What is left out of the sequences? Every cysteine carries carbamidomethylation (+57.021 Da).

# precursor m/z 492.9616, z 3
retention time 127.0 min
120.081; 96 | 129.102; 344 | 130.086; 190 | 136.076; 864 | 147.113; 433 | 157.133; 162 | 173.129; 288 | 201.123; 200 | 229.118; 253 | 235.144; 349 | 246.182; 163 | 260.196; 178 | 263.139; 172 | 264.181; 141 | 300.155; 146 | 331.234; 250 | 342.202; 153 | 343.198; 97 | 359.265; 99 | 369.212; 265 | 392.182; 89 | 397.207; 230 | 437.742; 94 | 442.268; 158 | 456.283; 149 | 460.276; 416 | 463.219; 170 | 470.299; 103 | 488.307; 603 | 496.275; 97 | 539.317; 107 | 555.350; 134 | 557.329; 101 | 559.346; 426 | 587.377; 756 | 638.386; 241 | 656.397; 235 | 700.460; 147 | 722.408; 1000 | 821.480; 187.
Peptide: VKDLVTVYVEALK [99%]
PTMs: none | Molecular formula: C69H117N15O20 | Theoretical neutral mass: 1475.8599 Da | Precursor mass error: +2.1 ppm | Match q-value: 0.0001 | Source protein: Apolipoprotein A-I (APOA1, F7FQM7) | Location: 35-47 | Residues whose order the peaks leave open: V1-D3
Peak annotations: {"129.10": "y1-H2O", "130.09": "y1-NH3", "136.08": "Y immonium", "147.11": "y1", "173.13": "int(VT-CO)", "201.12": "int(VT)", "229.12": "int(DL)", "235.14": "int(VY-CO)", "260.20": "y2", "263.14": "int(VY)", "300.16": "int(VEA)", "331.23": "y3", "343.20": "b3", "392.18": "int(YVE)", "442.27": "y4-H2O", "456.28": "b4", "460.28": "y4", "463.22": "int(YVEA)", "555.35": "b5", "559.35": "y5", "638.39": "b6-H2O", "656.40": "b6", "722.41": "y6", "821.48": "y7"}

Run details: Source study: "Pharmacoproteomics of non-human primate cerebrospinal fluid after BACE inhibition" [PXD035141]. Organism: Macaca mulatta. CSF (50 µL) digested with LysC and trypsin by FASP, desalted on C18 STAGE tips. 1 µg peptides on EASY-nLC 1000, 50 cm C18 column, 270 min gradient, Q Exactive, top 10 fragmentation, label-free quantification. enzyme=trypsin. Acquisition: HCD on Q Exactive.